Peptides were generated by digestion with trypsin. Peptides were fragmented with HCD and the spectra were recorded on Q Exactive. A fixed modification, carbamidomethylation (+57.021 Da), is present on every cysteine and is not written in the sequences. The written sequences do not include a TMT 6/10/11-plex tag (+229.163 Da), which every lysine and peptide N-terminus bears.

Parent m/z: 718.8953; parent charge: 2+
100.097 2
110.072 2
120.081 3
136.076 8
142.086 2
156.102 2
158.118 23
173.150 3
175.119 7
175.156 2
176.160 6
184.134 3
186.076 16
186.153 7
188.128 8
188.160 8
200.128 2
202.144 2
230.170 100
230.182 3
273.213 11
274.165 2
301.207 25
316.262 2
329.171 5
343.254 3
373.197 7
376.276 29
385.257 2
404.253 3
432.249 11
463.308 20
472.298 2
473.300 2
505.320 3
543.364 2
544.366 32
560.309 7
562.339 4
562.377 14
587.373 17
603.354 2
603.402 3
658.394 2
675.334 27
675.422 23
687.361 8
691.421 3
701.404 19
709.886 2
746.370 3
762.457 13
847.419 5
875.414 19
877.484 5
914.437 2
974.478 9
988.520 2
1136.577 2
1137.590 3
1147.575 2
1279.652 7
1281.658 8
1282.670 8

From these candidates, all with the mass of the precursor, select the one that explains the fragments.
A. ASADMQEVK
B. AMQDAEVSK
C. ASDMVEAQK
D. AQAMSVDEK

Option B: AMQDAEVSK.

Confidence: 0.99
Annotation: 230.170: whole tag, 273.213: a1, 301.207: b1, 376.276: y1, 404.253: a2, 432.249: b2, 463.308: y2, 544.366: y3-H2O, 560.309: b3, 562.377: y3, 675.334: b4, 691.421: y4, 709.886: prec-H2O²⁺, 746.370: b5, 762.457: y5, 847.419: a6, 875.414: b6, 877.484: y6, 974.478: b7, 988.520: y7-NH3, 1136.577: y8, 1137.590: y8 iso1